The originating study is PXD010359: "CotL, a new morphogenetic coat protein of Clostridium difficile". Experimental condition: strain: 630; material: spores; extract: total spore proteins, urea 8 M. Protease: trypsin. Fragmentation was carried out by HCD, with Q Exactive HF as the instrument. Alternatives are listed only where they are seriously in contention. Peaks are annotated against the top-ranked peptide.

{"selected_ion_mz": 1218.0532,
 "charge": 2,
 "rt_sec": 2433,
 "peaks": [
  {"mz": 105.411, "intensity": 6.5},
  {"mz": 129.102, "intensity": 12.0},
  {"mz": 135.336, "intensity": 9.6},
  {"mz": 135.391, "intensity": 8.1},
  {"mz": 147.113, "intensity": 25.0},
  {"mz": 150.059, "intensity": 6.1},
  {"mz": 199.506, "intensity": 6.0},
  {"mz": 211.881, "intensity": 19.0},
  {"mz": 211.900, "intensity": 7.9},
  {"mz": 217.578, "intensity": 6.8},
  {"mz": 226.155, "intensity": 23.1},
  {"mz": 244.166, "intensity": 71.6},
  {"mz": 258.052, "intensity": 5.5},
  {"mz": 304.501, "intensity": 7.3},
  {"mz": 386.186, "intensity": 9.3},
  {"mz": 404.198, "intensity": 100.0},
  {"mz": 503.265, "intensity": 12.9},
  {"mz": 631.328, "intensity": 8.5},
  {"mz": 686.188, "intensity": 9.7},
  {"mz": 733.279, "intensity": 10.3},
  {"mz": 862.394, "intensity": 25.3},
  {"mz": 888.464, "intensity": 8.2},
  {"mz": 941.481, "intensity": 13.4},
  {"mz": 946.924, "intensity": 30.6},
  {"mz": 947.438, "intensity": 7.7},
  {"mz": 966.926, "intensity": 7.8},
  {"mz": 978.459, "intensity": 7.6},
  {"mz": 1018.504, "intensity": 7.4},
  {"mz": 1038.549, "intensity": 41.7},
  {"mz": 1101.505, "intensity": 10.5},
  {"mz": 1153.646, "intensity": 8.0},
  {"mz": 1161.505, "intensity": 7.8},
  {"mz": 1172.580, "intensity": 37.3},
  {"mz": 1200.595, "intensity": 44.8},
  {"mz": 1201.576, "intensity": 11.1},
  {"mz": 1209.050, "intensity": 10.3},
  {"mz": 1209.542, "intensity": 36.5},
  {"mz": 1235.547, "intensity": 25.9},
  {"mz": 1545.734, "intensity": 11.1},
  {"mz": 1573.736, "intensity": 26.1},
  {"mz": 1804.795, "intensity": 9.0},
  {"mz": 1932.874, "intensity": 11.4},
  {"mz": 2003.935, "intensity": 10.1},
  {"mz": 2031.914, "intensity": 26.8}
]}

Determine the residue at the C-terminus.
That is lysine (K).

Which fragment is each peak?
y1-H2O (129.102) | y1 (147.113) | y2-H2O (226.155) | y2 (244.166) | y3-H2O (386.186) | y3 (404.198) | y4 (503.265) | y5 (631.328) | y7 (862.394) | b8 (941.481) | y16++ (946.924) | b17++ (966.926) | b9 (1101.505) | y20++ (1161.505) | b10 (1200.595) | p-H2O++ (1209.050) | p-NH3++ (1209.542) | y11 (1235.547) | a14 (1545.734) | b14 (1573.736) | b16 (1804.795) | b17 (1932.874) | a18 (2003.935) | b18 (2031.914)

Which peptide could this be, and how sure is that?
LSNIDRNQC(cam)VGC(cam)GVC(cam)AQVC(cam)PK, 99%

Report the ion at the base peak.
m/z 404.198 is y3: the last 3 residues (CPK), charge 1+.

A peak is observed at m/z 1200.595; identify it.
The peak at m/z 1200.595 belongs to b10, i.e. the first 10 residues (LSNIDRNQCV), charge 1+.